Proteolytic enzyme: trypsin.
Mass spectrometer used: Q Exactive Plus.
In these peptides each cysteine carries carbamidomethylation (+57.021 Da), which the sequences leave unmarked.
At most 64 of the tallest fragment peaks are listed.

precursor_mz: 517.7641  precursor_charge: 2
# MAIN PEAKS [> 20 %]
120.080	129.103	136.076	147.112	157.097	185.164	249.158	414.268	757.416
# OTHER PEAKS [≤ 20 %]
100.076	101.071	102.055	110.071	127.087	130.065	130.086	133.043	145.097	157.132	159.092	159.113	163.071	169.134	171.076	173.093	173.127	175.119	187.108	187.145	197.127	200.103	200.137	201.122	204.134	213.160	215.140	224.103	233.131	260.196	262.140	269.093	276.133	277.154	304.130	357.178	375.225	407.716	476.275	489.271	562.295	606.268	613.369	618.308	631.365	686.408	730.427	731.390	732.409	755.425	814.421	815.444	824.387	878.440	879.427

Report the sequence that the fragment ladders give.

Precursor at m/z 517.7641 and 2+, hence neutral mass 1033.514 Da.

y-ion ladder, read starting at the C-terminus, from H2O plus a proton (19.018):
y1 147.112: +128.094 = K
y2 262.140: +115.028 = D
y3 375.225: +113.085 = L/I
y4 489.271: +114.046 = N
y5 618.308: +129.037 = E
y6 731.390: +113.082 = L/I
y7 878.440: +147.050 = M(+15.99)
From the last y ion to the whole peptide (MH+): 156.08 = possibly G + V (order not shown)

b ladder, starting at 1.007 for a proton, read from the N-terminus:
b? 157.097: +156.090 = possibly R, or G + V (order not shown)
b? 304.130: +147.033 = M(+15.99)

Reading, N- to C-terminus: [156.090 Da]M[Oxidation]LENLDK (unresolved stretches are given as masses). Read L as L or I.

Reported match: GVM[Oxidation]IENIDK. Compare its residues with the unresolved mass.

GV weighs 156.090, for the gap of 156.090.
The whole peptide comes to 1033.511 Da, against 1033.514 measured.

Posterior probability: 0.99
Peak identities:
ion	m/z
immonium E	102.06
a2+	129.10
y1-NH3+	130.09
y1+	147.11
b2+	157.10
y2+	262.14
a3+	276.13
b3+	304.13
internal-IEN	357.18
y3+	375.23
y4+	489.27
y5+	618.31
y6+	731.39
y7+	878.44